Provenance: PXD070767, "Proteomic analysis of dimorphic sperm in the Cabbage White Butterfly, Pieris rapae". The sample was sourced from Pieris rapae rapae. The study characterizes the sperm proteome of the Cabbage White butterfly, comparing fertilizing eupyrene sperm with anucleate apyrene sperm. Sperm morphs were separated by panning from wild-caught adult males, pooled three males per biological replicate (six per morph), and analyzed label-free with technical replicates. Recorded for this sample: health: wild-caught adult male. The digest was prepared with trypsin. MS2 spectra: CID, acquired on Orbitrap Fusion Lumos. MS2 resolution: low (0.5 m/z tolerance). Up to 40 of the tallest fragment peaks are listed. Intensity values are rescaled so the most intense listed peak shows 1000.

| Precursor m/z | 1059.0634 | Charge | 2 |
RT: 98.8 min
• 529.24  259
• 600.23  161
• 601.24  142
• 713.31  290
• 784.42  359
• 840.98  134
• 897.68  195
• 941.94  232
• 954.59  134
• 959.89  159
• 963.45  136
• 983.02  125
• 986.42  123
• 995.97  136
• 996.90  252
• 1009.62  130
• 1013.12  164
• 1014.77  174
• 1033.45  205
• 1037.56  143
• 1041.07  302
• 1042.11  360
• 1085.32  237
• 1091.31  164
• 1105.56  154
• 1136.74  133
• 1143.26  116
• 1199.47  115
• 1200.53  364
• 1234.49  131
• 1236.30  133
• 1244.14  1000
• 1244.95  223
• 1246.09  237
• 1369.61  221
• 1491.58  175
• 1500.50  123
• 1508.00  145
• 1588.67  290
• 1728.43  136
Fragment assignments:
mz,ion
529.24,y(5)
600.23,y(6) +A
713.31,y(7) +L
784.42,y(8) +A
1199.47,y(13)
1369.61,y(15) +VA
941.94,y(20)²⁺
1033.45,b(10)
1234.49,b(13) +GGS
1588.67,b(17)
Best match: SFVVTDVVADGGSVALASLGPR (confidence 90%)
Elemental formula: C93H153N25O31 | Calculated mass: 2116.1164 Da | Precursor error: -2.0 ppm | Bonds covered: 9 of 21 | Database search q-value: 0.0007